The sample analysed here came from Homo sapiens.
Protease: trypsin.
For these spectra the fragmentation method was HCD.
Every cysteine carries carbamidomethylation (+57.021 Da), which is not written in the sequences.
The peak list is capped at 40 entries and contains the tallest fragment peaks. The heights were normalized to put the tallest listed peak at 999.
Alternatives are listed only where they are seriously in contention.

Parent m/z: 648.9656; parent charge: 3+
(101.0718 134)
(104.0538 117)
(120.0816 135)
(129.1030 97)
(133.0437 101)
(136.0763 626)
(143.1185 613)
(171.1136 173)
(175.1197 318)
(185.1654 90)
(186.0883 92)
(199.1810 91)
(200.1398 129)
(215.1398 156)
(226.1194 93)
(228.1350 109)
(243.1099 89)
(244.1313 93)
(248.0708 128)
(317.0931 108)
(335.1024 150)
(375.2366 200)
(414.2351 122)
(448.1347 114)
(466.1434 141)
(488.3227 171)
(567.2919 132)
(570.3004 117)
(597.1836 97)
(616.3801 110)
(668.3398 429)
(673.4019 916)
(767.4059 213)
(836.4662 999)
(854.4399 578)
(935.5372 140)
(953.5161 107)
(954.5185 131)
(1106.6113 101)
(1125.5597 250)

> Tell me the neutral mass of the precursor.
By the relation M = (m/z − 1.00728) × 3, M is 1943.875 Da.

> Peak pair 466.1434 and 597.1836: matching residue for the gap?
The interval measures 131.0402 and matches methionine (M), residue mass 131.0405.

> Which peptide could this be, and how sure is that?
1. CSSMMNQGNVYGQITVR [0.99]

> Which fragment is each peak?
{"imm. Q": 101.0718, "imm. M": 104.0538, "a1": 133.0437, "imm. Y": 136.0763, "y1": 175.1197, "internal-QG": 186.0883, "internal-IT": 215.1398, "internal-NQ": 243.1099, "b2": 248.0708, "b3-H2O": 317.0931, "b3": 335.1024, "y3": 375.2366, "b4-H2O": 448.1347, "b4": 466.1434, "y4": 488.3227, "b5": 597.1836, "y5": 616.3801, "y6": 673.4019, "y7": 836.4662, "y8": 935.5372}
Looks chimeric with: GIDGVSVTSFSAR (2+), giving b2 171.1136, y5 567.2919, y6 668.3398, y7 767.4059, y8 854.4399, y11 1125.5597